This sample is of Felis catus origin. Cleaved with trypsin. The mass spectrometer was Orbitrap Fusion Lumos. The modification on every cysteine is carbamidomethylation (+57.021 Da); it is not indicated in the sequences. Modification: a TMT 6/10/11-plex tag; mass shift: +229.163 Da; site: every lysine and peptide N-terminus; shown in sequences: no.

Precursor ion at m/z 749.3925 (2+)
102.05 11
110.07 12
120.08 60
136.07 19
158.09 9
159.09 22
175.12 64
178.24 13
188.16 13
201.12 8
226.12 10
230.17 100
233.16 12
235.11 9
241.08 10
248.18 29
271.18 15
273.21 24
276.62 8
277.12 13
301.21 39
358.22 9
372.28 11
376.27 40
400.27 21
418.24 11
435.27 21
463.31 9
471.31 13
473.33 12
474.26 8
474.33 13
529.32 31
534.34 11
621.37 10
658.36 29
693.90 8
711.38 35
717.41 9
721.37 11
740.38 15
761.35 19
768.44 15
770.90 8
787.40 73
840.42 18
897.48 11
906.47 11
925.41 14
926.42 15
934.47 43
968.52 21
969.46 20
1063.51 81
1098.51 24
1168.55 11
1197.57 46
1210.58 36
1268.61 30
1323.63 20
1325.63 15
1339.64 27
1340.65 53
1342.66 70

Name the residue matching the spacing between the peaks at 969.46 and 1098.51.
Between the peaks lies a gap of 129.05, matching glutamate (E), for which the residue mass is 129.04.

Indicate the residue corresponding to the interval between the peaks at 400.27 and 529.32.
The gap is 129.05, which matches glutamate (E), residue mass 129.04.

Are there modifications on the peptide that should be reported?
No modifications to list.

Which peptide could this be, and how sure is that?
{"AVEEEFEFLR": "high, 99%"}

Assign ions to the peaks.
175.12 y(1)+; 435.27 y(3)+; 711.38 y(5)+; 840.42 y(6)+; 969.46 y(7)+; 1098.51 y(8)+; 1197.57 y(9)+; 301.21 b(1)+; 400.27 b(2)+; 529.32 b(3)+; 658.36 b(4)+; 787.40 b(5)+; 934.47 b(6)+; 1063.51 b(7)+; 1210.58 b(8)+; 158.09 y(1)-NH3+; 271.18 y(2)-NH3+; 418.24 y(3)-NH3+; 273.21 a(1)+; 372.28 a(2)+; 906.47 a(6)+; 740.38 precursor-H2O++; 277.12 int EF; 102.05 Imm-E; 120.08 Imm-F; 230.17 cleaved tag

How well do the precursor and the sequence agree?
The computed m/z is 749.3930; the error is therefore -0.6 ppm.

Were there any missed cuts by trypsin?
No missed cleavages.

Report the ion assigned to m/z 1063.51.
m/z 1063.51 is assigned as b(7)+, that is, the first 7 residues (AVEEEFE), charge 1+.